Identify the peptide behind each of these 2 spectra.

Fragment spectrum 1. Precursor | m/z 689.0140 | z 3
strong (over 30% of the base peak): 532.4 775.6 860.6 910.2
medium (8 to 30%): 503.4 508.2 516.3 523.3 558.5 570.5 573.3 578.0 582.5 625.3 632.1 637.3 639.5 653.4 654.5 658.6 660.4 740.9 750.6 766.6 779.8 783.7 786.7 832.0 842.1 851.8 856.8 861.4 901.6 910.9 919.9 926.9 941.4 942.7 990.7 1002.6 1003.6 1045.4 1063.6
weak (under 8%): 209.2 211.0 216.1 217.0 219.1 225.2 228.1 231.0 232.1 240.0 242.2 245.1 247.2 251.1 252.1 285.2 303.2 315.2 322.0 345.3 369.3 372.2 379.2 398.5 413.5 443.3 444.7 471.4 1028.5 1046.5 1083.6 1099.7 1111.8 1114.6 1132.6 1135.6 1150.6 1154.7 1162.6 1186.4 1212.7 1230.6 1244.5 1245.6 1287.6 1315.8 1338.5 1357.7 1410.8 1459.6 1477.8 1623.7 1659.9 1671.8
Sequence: FVVGLGDKVSPTDIEEGM[Oxidation]R
Confidence: very high, 99%
Also possible: none close
Fragment assignments: 219.1 (a2); 247.2 (b2); 322.0 (y2); 379.2 (y3); 508.2 (y4); 516.3 (b5); 523.3 (y9-H2O^2); 532.4 (y9^2); 573.3 (b6); 625.3 (y11^2); 637.3 (y5); 658.6 (b13^2); 660.4 (a7); 750.6 (y6); 766.6 (y14-H2O^2); 775.6 (y14^2); 779.8 (b15^2); 832.0 (y15^2); 860.6 (y16^2); 910.2 (y17^2); 1002.6 (b10); 1003.6 (b10+i); 1045.4 (y9-H2O); 1046.5 (y9-H2O+i); 1063.6 (y9); 1099.7 (b11); 1132.6 (y10-H2O); 1150.6 (y10)

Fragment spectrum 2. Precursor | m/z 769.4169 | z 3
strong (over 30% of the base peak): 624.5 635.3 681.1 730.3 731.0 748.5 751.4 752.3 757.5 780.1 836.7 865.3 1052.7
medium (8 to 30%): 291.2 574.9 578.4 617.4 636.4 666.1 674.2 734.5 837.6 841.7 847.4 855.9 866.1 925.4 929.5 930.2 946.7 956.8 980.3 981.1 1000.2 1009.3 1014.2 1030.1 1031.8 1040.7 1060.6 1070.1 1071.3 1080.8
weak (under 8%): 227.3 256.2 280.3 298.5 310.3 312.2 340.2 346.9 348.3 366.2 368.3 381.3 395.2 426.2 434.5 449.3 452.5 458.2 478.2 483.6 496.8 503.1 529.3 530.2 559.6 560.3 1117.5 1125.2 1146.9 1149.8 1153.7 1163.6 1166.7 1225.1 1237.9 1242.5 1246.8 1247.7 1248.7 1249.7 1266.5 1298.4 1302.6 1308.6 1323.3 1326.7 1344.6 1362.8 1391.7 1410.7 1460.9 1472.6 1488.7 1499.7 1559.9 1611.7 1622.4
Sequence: ELIQAVHDNQVLVVIGETGSGK
Confidence: very high, 99%
Also possible: none close
Fragment assignments: 291.2 (y3); 348.3 (y4); 449.3 (y5); 560.3 (y6-H2O); 574.9 (b10^2); 578.4 (y6); 617.4 (y7-H2O); 624.5 (b11^2); 635.3 (y7); 636.4 (y7+i); 681.1 (b12^2); 730.3 (b13^2); 748.5 (y8); 780.1 (b14^2); 836.7 (b15^2); 847.4 (y9); 865.3 (b16^2); 929.5 (b17^2 or y10-NH3); 946.7 (y10); 980.3 (b18^2); 1080.8 (b21^2); 1247.7 (b11)

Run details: The sample was prepared from Arabidopsis thaliana. The proteins had been digested by trypsin. Data were collected on LTQ Orbitrap Velos. Expect fragment mass errors of up to 0.5 m/z.